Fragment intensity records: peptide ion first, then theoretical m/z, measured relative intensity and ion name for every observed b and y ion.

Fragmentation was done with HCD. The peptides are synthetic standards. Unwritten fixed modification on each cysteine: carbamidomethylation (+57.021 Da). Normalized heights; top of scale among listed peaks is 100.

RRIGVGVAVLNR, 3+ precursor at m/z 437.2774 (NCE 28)
157.11	9	b2++
175.12	64	y1
201.63	2	y3++
213.65	2	b3++
242.16	6	b4++
251.16	7	y4++
286.68	5	y5++
289.16	15	y2
291.70	7	b5++
320.21	17	b6++
336.21	2	y6++
369.74	17	b7++
402.25	63	y3
405.26	40	b8++
454.79	100	b9++
501.31	49	y4
511.34	51	b10++
568.36	72	b11++
572.35	85	y5
577.36	28	y11++
671.42	8	y6
728.44	16	y7
809.51	2	b8
827.51	2	y8
884.53	3	y9
997.62	3	y10

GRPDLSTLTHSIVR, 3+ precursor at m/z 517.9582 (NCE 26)
175.12	46	y1
214.13	8	b2
306.18	66	y5++
356.71	62	y6++
387.27	12	y3
413.25	20	y7++
426.21	27	b4
471.26	27	b9++
474.30	100	y4
539.29	9	b5
539.79	29	b10++
563.83	12	y10++
583.30	45	b11++
611.36	88	y5
626.33	20	b6
669.87	33	y12++
689.38	10	b13++
712.41	87	y6
727.37	67	b7
825.49	12	y7
840.46	42	b8
941.51	45	b9

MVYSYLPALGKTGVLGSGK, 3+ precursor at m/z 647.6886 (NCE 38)
147.11	16	y1
231.12	57	b2
291.17	15	y3
348.19	30	y4
394.18	5	b3
423.76	3	y9++
461.27	34	y5
508.81	11	y11++
544.33	13	y12++
560.34	6	y6
592.85	73	y13++
617.36	29	y7
649.40	10	y14++
718.41	49	y8
846.50	13	y9
903.53	62	y10
1016.61	32	y11
1087.65	18	y12
1184.70	100	y13
1297.78	4	y14

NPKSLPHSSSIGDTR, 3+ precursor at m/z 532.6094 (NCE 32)
175.12	13	y1
212.10	6	b2
276.17	100	y2
319.19	3	b6++
340.20	3	b3
387.72	13	b7++
427.23	2	b4
431.23	7	b8++
448.22	13	y4
474.75	3	b9++
480.23	9	y9++
518.26	8	b10++
528.76	33	y10++
540.31	5	b5
561.30	6	y5
585.30	5	y11++
628.82	20	y12++
637.37	3	b6
648.33	17	y6
660.83	16	b13++
692.86	15	y13++
735.36	26	y7
822.40	43	y8
959.45	7	y9
1056.51	5	y10

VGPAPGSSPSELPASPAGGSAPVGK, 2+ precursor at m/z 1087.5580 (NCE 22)
204.13	7	y2
254.15	5	b3
325.19	17	b4
400.26	22	y4
422.24	15	b5
471.29	3	y5
566.29	6	b7
653.33	20	b8
743.40	9	y9
750.38	4	b9
837.41	3	b10
840.46	18	y10
876.94	4	y20++
925.47	100	y21++
927.49	9	y11
960.99	4	y22++
966.45	8	b11
998.53	14	y12
1009.51	22	y23++
1038.02	5	y24++
1079.54	57	b12
1095.58	49	y13
1176.59	10	b13
1208.66	7	y14
1247.63	4	b14
1334.66	9	b15
1424.74	5	y16
1521.79	20	y17
1608.82	6	y18
1752.88	5	y20
1774.86	4	b21
1849.93	6	y21

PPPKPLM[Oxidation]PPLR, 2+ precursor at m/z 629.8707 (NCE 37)
175.12	35	y1
195.11	26	b2
420.24	31	y7++
482.31	36	y4
484.29	15	y8++
532.82	14	y9++
581.34	100	y10++
629.34	34	y5
742.43	9	y6
839.48	100	y7
967.58	11	y8
1064.63	48	y9
1161.68	4	y10

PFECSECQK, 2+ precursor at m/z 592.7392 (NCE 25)
147.11	8	y1
245.13	50	b2
275.17	4	y2
374.17	25	b3
406.16	1	y6++
435.20	11	y3
470.68	2	y7++
534.20	9	b4
544.21	13	y8++
564.24	6	y4
621.23	2	b5
651.28	20	y5
750.28	6	b6
811.31	45	y6
910.31	5	b7
940.35	100	y7
1038.37	5	b8
1087.42	50	y8

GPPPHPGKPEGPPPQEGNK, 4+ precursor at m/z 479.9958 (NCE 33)
155.08	25	b2
243.63	1	b5++
252.13	3	b3
261.16	2	y2
318.18	6	y3
332.18	7	b10+++
336.67	1	y6++
349.19	1	b4
383.53	5	b12+++
384.71	1	b8++
385.20	3	y7++
415.88	4	b13+++
433.72	7	y8++
447.22	9	y4
448.23	2	b14+++
462.23	2	y9++
477.91	4	y14+++
486.25	4	b5
497.76	20	b10++
523.60	26	y15+++
526.27	2	b11++
555.95	10	y16+++
574.80	4	b12++
575.28	12	y5
575.28	12	y11++
583.30	5	b6
588.30	100	y17+++
623.32	2	b13++
639.33	1	y12++
667.84	1	y13++
671.85	1	b14++
672.33	21	y6
716.36	26	y14++
735.88	1	b15++
768.42	1	b8
769.38	18	y7
784.89	4	y15++
800.40	1	b16++
833.42	2	y16++
866.44	3	y8
923.46	4	y9
994.51	1	b10
1052.50	1	y10
1149.55	3	y11

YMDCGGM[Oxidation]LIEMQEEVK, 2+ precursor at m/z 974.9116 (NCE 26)
147.11	9	y1
246.18	6	y2
295.11	8	b2
375.22	9	y3
410.14	11	b3
504.27	9	y4
632.33	23	y5
763.37	32	y6
770.35	24	y13++
827.86	8	y14++
831.25	8	b7
892.41	100	y7
944.33	13	b8
1005.49	46	y8
1057.42	25	b9
1118.58	38	y9
1379.65	24	y12

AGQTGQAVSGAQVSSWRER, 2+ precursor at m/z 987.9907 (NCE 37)
175.12	100	y1
257.12	63	b3
304.16	22	y2
358.17	67	b4
588.30	14	y10++
809.41	25	y15++
859.93	22	y16++
919.47	15	y7
952.47	15	y18++
1262.62	24	y11

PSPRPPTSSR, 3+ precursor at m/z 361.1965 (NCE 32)
175.12	33	y1
185.09	6	b2
219.63	2	b4++
274.15	3	y5++
322.67	12	y6++
349.18	6	y3
400.72	5	y7++
449.25	100	y8++
492.76	96	y9++
547.28	10	y5
644.34	71	y6